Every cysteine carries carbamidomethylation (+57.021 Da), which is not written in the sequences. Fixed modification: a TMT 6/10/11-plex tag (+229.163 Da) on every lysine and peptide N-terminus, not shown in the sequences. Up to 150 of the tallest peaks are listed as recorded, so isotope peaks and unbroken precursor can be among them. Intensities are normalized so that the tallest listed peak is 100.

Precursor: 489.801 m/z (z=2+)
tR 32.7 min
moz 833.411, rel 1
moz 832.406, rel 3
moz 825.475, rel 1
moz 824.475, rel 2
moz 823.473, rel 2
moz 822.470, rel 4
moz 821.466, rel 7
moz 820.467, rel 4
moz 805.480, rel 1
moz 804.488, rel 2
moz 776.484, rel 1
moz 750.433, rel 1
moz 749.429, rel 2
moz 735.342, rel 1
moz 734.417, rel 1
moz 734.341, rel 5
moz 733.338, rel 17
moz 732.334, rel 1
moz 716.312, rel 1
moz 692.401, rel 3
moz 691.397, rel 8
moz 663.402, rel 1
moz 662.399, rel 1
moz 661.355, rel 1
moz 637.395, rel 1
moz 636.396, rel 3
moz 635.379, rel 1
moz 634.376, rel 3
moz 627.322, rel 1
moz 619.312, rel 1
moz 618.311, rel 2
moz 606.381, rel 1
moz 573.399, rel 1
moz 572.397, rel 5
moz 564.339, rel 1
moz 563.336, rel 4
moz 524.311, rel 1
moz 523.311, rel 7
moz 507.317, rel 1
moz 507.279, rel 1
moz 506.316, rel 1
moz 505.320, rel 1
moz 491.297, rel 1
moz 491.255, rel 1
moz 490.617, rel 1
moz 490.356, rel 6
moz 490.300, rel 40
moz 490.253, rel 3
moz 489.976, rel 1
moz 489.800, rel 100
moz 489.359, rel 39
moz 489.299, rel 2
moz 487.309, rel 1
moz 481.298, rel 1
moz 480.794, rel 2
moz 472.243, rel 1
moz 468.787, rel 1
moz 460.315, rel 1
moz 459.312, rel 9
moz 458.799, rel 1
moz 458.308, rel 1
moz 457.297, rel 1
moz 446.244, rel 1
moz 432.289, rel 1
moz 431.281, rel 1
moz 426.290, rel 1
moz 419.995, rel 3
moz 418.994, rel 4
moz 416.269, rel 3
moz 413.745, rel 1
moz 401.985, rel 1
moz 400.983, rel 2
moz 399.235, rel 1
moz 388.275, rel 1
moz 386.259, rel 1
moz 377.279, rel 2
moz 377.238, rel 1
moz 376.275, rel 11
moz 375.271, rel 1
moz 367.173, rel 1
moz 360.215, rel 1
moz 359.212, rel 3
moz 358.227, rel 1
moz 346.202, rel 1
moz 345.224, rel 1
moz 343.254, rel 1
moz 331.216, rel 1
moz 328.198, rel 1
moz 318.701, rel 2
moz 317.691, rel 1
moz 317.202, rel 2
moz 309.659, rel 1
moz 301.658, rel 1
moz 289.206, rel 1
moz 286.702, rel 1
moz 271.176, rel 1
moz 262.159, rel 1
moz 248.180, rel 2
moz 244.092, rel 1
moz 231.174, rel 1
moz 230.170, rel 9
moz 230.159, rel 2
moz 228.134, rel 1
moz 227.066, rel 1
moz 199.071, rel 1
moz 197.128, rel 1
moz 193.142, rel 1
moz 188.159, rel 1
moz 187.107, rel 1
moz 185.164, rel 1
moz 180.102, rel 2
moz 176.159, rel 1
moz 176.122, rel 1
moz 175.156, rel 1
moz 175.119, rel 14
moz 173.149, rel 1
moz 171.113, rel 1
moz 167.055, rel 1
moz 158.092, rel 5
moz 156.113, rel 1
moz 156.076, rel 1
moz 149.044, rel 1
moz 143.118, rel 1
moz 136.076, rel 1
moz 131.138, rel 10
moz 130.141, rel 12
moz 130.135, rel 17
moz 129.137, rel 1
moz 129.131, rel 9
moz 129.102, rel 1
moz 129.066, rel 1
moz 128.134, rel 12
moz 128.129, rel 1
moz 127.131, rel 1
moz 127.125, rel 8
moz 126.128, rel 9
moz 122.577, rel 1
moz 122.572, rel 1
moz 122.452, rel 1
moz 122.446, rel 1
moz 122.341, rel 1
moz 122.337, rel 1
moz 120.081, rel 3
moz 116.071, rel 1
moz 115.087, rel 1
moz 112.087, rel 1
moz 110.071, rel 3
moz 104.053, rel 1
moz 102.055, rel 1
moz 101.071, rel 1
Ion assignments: {"175.12": "y(1)", "345.22": "y(3)", "662.40": "y(6)", "317.20": "b(1)", "416.27": "b(2)", "563.34": "b(3)", "634.38": "b(4)", "691.40": "b(5)", "804.49": "b(6)", "158.09": "y(1)-NH3", "271.18": "y(2)-NH3", "328.20": "y(3)-NH3", "399.24": "y(4)-NH3", "289.21": "a(1)", "388.28": "a(2)", "606.38": "a(4)", "663.40": "a(5)", "776.48": "a(6)", "480.79": "p-H2O^2", "489.80": "p^2", "112.09": "Imm-R-NH3", "120.08": "Imm-F", "230.17": "whole tag", "126.13": "reporter ion", "127.13": "reporter ion", "127.13": "reporter ion", "128.13": "reporter ion", "128.13": "reporter ion", "129.13": "reporter ion", "129.14": "reporter ion", "130.14": "reporter ion", "130.14": "reporter ion", "131.14": "reporter ion", "176.12": "y(1)+i", "231.17": "whole tag+i", "481.30": "p-H2O^2+i", "490.30": "p^2+i", "564.34": "b(3)+i", "635.38": "b(4)+i", "692.40": "b(5)+i"}
Peptide matches:
* SVFAGLR [good, 95%]
Mods: only the fixed ones
Elemental formula: C42[13C]4H76N11[15N]O11
Calculated monoisotopic mass: 977.5861 Da
Share of listed intensity explained: 58%
Bonds covered: 6 of 6
Precursor neutral mass: 977.587 Da
Order not fixed by the main ion series: none

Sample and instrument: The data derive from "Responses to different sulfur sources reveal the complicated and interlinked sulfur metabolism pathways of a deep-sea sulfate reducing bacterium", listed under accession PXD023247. The specimen is from Oceanidesulfovibrio marinus. Sample details: run type: fraction series; strain: CS1; material: cells. The digestion used trypsin. Instrument: Q Exactive Plus, HCD.